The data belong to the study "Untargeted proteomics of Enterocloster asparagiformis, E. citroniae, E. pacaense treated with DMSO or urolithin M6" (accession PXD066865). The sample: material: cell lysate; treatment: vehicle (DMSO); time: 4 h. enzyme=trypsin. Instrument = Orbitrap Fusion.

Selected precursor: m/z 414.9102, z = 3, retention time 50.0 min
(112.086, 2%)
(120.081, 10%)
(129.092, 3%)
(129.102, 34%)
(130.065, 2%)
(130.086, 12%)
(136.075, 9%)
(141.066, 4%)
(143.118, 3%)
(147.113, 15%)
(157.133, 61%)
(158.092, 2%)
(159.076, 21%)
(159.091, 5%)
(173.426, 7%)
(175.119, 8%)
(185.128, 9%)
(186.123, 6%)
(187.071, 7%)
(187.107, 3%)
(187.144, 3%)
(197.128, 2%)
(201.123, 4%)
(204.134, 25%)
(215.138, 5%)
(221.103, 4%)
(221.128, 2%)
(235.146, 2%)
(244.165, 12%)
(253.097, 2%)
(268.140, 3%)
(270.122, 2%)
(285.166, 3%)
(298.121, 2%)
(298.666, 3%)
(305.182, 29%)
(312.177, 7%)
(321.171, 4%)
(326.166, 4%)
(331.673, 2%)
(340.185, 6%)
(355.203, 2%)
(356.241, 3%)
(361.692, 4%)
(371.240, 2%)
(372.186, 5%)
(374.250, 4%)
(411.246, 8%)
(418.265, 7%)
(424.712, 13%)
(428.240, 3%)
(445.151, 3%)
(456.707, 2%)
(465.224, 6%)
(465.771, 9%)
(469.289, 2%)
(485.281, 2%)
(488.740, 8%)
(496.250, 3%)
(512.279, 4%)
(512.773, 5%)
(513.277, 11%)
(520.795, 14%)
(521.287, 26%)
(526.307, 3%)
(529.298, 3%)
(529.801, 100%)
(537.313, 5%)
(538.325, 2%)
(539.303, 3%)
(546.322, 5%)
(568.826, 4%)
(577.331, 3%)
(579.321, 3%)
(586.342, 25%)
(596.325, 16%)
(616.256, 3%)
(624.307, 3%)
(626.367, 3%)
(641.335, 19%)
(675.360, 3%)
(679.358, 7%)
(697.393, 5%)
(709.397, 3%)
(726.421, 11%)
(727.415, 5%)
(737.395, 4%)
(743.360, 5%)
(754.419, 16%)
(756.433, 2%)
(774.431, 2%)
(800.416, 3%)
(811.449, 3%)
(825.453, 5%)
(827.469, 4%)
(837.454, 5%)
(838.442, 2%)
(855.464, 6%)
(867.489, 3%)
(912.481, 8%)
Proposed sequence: ALQRVEQITGK, probability 99%
Chemical formula: C53H95N17O17; Share of listed intensity explained: 58%; Cleavages seen: 10 of 10; Protein's organism: Enterocloster hominis
Matched peaks:
m/z 147.113: y_1
m/z 204.134: y_2
m/z 305.182: y_3
m/z 418.265: y_4
m/z 546.322: y_5
m/z 675.360: y_6
m/z 774.431: y_7
m/z 465.771: y_8²⁺
m/z 529.801: y_9²⁺
m/z 586.342: y_10²⁺
m/z 185.128: b_2
m/z 469.289: b_4
m/z 235.146: b_4²⁺
m/z 697.393: b_6
m/z 825.453: b_7
m/z 129.102: y_1-H2O
m/z 130.086: y_1-NH3
m/z 186.123: y_2-H2O
m/z 187.107: y_2-NH3
m/z 201.123: y_4-NH3²⁺
m/z 529.298: y_5-NH3
m/z 520.795: y_9-H2O²⁺
m/z 521.287: y_9-NH3²⁺
m/z 577.331: y_10-H2O²⁺
m/z 157.133: a_2
m/z 141.066: TG-H2O internal
m/z 159.076: TG internal
m/z 187.144: IT-CO internal
m/z 197.128: IT-H2O internal
m/z 215.138: IT internal
m/z 285.166: QR internal
m/z 513.277: QRVE internal
m/z 112.086: immonium R-NH3